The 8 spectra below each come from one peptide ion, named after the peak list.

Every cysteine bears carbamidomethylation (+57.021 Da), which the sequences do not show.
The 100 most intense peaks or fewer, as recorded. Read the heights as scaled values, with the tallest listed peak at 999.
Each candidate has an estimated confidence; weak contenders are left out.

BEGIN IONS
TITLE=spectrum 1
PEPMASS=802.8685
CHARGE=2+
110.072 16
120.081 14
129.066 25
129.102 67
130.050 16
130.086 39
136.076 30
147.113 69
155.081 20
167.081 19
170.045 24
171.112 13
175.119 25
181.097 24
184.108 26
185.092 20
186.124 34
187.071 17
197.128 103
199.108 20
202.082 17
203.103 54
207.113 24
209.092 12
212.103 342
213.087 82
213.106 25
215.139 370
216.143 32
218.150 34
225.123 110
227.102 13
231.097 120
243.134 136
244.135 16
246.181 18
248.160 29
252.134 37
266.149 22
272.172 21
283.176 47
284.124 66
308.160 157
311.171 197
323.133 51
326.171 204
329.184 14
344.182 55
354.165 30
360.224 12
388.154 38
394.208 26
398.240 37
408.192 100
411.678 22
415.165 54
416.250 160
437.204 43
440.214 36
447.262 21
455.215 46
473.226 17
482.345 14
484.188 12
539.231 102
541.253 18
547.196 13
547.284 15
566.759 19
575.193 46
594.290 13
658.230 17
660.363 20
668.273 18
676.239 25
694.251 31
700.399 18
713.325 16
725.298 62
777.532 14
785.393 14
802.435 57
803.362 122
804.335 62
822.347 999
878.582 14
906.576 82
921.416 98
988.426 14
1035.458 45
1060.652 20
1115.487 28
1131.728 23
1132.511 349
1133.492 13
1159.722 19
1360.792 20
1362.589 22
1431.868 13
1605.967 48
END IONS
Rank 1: EITEPNVPGEMCTK
Chance of being right: 99%
Labelled peaks:
129.102	y1-H2O
130.086	y1-NH3
147.113	y1
155.081	PG internal
184.108	PN-CO internal
187.071	GE internal
197.128	VP internal
199.108	EP-CO internal
203.103	TE-CO internal
209.092	EP-H2O internal
212.103	PN internal
213.087	TE-H2O internal
213.106	PN internal isotope
215.139	a2
216.143	a2 isotope
225.123	b2-H2O
227.102	EP internal
231.097	TE internal
243.134	b2
244.135	b2 isotope
248.160	y2
284.124	PGE internal
311.171	PNV internal
326.171	b3-H2O
344.182	b3
408.192	y3
411.678	y7 2+
415.165	PGEM internal
440.214	EPNV internal
455.215	b4-H2O
473.226	b4
539.231	y4
566.759	y10 2+
575.193	PGEMC internal
594.290	PNVPGE internal
668.273	y5
676.239	PGEMCT internal
725.298	y6
822.347	y7
921.416	y8
1035.458	y9
1115.487	y10-NH3
1132.511	y10

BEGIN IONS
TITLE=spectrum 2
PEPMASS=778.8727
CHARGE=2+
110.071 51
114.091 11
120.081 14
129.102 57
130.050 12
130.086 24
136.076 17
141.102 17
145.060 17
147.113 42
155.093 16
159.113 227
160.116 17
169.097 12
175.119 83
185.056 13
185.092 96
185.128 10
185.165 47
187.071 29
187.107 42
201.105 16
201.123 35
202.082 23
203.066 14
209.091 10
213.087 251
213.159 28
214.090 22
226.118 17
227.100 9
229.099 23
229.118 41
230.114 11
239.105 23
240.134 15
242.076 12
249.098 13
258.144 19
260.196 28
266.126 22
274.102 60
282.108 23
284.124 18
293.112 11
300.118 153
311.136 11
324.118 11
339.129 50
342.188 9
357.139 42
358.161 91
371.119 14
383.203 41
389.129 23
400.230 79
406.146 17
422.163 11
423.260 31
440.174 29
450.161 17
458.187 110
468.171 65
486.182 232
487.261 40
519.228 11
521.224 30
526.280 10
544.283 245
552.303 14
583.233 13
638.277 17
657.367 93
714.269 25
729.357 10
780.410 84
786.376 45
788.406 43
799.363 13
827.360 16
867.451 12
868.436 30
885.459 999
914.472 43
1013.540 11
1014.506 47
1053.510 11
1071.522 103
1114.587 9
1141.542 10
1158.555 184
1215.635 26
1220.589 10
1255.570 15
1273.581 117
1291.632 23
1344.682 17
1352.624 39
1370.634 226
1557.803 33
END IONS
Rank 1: SVPDSGEPMIGSPQR
Chance of being right: 99%
Labelled peaks:
145.060	SG internal
159.113	a2
160.116	a2 isotope
169.097	b2-H2O
175.119	y1
185.056	DS-H2O internal
185.092	SP internal
187.071	GE internal
187.107	b2
201.105	PM-CO internal
203.066	DS internal
209.091	EP-H2O internal
213.087	PD internal
214.090	PD internal isotope
226.118	PQ internal
227.100	EP internal
229.099	PM internal
240.134	IGS-H2O internal
258.144	IGS internal
274.102	SGE internal
282.108	PDS-H2O internal
284.124	GEP internal
300.118	PDS internal
357.139	PDSG internal
383.203	y3-NH3
389.129	DSGE internal
400.230	y3
486.182	PDSGE internal
487.261	y4
544.283	y5
583.233	PDSGEP internal
657.367	y6
788.406	y7
867.451	y8-H2O
868.436	y8-NH3
885.459	y8
1014.506	y9
1053.510	y10-H2O
1071.522	y10
1158.555	y11
1255.570	y12-H2O
1273.581	y12
1352.624	y13-H2O
1370.634	y13

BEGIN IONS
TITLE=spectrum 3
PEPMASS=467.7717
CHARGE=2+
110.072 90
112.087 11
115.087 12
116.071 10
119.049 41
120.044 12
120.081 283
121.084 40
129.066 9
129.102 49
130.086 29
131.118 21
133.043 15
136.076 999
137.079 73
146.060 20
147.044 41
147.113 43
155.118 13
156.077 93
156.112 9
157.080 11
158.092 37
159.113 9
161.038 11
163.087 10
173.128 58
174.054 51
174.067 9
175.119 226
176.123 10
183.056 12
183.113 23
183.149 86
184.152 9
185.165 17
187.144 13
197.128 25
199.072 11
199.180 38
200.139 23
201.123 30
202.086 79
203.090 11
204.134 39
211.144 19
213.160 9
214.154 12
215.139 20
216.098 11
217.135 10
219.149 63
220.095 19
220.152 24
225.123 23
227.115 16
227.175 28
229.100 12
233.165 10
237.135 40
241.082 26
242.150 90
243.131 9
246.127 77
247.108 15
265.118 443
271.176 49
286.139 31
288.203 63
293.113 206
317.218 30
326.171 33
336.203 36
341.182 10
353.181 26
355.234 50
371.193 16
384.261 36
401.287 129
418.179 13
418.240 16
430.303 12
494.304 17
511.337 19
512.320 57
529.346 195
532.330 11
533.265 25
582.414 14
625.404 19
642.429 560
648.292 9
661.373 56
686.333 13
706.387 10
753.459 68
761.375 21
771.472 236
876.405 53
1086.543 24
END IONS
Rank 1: YELQLLR
Chance of being right: 99%
Labelled peaks:
112.087	imm(R-NH3)
136.076	imm(Y)
137.079	imm(Y) isotope
158.092	y1-NH3
175.119	y1
176.123	y1 isotope
199.180	LL-CO internal
214.154	LQ-CO internal
215.139	EL-CO internal
225.123	EL-H2O internal
227.175	LL internal
242.150	LQ internal
243.131	EL internal
265.118	a2
271.176	y2-NH3
288.203	y2
293.113	b2
353.181	ELQ-H2O internal
355.234	LQL internal
371.193	ELQ internal
384.261	y3-NH3
401.287	y3
511.337	y4-H2O
512.320	y4-NH3
529.346	y4
625.404	y5-NH3
642.429	y5
753.459	y6-H2O
771.472	y6

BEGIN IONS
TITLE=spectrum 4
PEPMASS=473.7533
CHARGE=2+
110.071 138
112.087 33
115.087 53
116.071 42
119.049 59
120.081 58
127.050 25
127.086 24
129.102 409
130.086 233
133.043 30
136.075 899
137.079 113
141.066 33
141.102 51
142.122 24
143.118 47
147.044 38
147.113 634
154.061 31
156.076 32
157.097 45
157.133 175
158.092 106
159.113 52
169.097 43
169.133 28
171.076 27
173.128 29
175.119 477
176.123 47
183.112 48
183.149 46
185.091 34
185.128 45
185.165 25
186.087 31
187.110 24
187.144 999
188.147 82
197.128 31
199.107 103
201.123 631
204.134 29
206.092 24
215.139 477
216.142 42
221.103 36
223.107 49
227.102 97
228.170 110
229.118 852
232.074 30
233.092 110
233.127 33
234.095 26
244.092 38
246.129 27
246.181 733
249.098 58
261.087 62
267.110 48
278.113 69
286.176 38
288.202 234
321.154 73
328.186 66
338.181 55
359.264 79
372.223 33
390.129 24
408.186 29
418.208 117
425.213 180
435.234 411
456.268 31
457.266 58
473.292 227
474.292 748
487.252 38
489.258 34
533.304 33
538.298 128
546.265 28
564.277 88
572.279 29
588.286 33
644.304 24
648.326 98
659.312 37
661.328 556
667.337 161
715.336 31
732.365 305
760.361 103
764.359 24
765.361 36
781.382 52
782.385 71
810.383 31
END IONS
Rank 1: TLAPEPYR
Chance of being right: 99%
Labelled peaks:
112.087	imm(R-NH3)
136.075	imm(Y)
137.079	imm(Y) isotope
158.092	y1-NH3
175.119	y1
176.123	y1 isotope
187.144	a2
188.147	a2 isotope
197.128	b2-H2O
215.139	b2
216.142	b2 isotope
286.176	b3
321.154	y2-NH3
338.181	y2
418.208	y3-NH3
435.234	y3
546.265	y4-H2O
564.277	y4
644.304	y5-NH3
661.328	y5
715.336	y6-NH3
732.365	y6

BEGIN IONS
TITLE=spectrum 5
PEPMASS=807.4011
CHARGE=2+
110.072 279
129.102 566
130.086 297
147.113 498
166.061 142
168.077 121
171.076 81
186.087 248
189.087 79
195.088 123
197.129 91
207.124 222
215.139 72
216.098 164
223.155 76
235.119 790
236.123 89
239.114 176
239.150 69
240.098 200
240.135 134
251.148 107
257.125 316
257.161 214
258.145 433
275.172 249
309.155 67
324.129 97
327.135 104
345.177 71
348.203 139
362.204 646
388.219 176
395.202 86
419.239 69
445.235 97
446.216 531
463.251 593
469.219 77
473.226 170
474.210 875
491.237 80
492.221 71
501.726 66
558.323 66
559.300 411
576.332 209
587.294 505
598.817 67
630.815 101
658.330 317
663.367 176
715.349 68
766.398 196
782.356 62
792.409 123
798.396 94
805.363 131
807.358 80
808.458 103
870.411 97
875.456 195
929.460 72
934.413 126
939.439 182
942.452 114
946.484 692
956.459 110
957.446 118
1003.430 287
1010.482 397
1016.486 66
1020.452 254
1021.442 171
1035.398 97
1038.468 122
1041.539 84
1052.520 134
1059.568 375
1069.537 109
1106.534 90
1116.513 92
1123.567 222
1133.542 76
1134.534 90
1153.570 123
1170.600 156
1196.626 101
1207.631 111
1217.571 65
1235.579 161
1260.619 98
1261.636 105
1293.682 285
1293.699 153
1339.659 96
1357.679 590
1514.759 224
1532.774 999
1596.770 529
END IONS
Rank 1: QGAPHIAM(+15.99)ESITSQK
Chance of being right: 99%
Labelled peaks:
110.072	imm(H)
129.102	y1-H2O
130.086	y1-NH3
147.113	y1
168.077	b2-H2O
171.076	TS-H2O internal
186.087	b2
189.087	TS internal
197.129	IT-H2O internal
207.124	PH-CO internal
215.139	IT internal
216.098	SQ internal
223.155	HI-CO internal
235.119	PH internal
236.123	PH internal isotope
239.114	b3-H2O
240.098	b3-NH3
251.148	HI internal
257.125	b3
257.161	y2-H2O
258.145	y2-NH3
275.172	y2
345.177	y3-NH3
348.203	PHI internal
362.204	y3
419.239	APHI internal
463.251	y4
473.226	b5-H2O
474.210	b5-NH3
491.237	b5
558.323	y5-H2O
576.332	y5
587.294	b6-NH3
598.817	y11-CH4SO 2+
630.815	y11 2+
658.330	b7-NH3
663.367	y6
792.409	y7
798.396	p-H2O 2+
805.363	b8-NH3
934.413	b9-NH3
939.439	y8
946.484	y9-CH4SO
1010.482	y9
1020.452	b10-H2O
1021.442	b10-NH3
1038.468	b10
1059.568	y10-CH4SO
1106.534	y10-NH3
1123.567	y10
1133.542	b11-H2O
1134.534	b11-NH3
1196.626	y11-CH4SO
1235.579	b12-NH3
1260.619	y11
1293.682	y12-CH4SO
1339.659	y12-H2O
1357.679	y12

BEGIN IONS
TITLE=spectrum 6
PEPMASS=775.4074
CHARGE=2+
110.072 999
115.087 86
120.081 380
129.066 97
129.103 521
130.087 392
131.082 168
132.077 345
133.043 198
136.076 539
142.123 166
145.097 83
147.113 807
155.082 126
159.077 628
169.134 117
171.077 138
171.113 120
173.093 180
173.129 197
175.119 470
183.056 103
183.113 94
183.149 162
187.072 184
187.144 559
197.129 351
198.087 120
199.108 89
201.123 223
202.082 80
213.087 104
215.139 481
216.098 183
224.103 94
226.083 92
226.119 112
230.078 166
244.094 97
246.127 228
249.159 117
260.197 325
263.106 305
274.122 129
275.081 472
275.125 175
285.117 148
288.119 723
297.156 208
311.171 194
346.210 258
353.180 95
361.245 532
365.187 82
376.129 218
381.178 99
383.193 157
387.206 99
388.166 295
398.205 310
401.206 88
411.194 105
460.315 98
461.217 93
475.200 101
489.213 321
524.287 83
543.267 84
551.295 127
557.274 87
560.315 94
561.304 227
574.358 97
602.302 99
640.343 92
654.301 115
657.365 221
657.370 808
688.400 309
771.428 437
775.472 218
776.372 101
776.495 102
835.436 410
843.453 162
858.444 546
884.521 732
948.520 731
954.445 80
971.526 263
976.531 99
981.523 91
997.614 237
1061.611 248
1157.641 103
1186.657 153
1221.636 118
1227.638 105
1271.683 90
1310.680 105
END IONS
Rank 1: LTNCILM(+15.99)NNVTIK
Chance of being right: 99%
Labelled peaks:
129.103	y1-H2O
130.087	y1-NH3
133.043	imm(C(cam))
147.113	y1
187.144	a2
197.129	b2-H2O
215.139	b2
260.197	y2
311.171	b3-H2O
361.245	y3
376.129	TNC internal
387.206	CIL internal
388.166	NCI internal
460.315	y4
461.217	a4
475.200	M(+15.99)NNV internal
489.213	b4
574.358	y5
602.302	b5
688.400	y6
835.436	y7
884.521	y8-CH4SO
948.520	y8
1061.611	y9
1157.641	y10-CH4SO
1221.636	y10
1271.683	y11-CH4SO

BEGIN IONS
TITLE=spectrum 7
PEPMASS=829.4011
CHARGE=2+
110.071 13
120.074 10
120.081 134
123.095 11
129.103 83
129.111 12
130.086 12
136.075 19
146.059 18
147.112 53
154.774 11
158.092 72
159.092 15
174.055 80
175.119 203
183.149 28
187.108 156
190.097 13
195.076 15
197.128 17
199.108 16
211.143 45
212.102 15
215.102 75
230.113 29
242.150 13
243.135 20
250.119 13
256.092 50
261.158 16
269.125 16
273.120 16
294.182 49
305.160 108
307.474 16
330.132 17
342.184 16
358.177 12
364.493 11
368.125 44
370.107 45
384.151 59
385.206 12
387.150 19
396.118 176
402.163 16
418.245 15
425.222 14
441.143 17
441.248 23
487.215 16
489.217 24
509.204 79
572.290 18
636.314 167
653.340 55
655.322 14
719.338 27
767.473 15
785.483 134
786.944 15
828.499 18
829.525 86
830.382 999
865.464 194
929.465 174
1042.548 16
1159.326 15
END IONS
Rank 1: DVDGTQIPIM(+15.99)MFFK
Chance of being right: 90%
Alternative assignments: DVDGTQIPIMM(+15.99)FFK [10%]
Labelled peaks (top candidate):
120.081	imm(F)
129.103	y1-H2O
130.086	y1-NH3
147.112	y1
187.108	a2
215.102	b2
294.182	y2
330.132	b3
358.177	PIM(+15.99) internal
387.150	b4
402.163	DGTQ internal
441.248	y3
489.217	PIM(+15.99)M internal
572.290	y4
719.338	y5
865.464	y7-CH4SO
929.465	y7
1042.548	y8

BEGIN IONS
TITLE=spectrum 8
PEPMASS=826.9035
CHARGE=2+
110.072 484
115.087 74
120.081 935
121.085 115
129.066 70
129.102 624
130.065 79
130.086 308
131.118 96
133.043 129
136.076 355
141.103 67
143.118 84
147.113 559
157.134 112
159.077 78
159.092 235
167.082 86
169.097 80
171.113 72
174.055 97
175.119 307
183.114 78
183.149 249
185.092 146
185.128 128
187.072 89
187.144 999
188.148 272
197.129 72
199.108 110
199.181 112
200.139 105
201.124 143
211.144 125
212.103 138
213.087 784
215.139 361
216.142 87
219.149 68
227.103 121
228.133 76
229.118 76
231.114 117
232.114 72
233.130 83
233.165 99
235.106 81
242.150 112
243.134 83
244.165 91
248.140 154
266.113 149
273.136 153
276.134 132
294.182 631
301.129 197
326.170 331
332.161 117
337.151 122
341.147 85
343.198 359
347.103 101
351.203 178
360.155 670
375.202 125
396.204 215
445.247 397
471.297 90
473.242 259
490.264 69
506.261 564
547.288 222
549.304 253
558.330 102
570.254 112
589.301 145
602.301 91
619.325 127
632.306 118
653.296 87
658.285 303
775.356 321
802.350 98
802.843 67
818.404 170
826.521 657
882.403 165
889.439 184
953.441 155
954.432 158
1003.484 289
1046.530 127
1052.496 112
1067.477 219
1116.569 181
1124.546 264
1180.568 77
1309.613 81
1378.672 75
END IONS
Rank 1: LPDFLNATQM(+15.99)PDFK
Chance of being right: 99%
Labelled peaks:
120.081	imm(F)
121.085	imm(F) isotope
129.102	y1-H2O
130.086	y1-NH3
147.113	y1
183.149	a2
211.144	b2
294.182	y2
326.170	b3
360.155	PDF internal
375.202	FLN internal
445.247	a4
473.242	b4
506.261	y4
589.301	y5-CH4SO
653.296	y5
818.404	y7-CH4SO
882.403	y7
889.439	y8-CH4SO
953.441	y8
1003.484	y9-CH4SO
1067.477	y9
1116.569	y10-CH4SO
1180.568	y10
1378.672	y12-CH4SO

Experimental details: Organisms in this study: Spodoptera frugiperda and Trichoplusia ni. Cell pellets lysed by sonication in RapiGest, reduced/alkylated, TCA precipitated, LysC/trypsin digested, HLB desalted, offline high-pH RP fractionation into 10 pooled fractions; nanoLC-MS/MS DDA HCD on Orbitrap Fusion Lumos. Protease used: trypsin. The peak lists were processed by MaxQuant, which moves fragments of known charge to their 1+ m/z.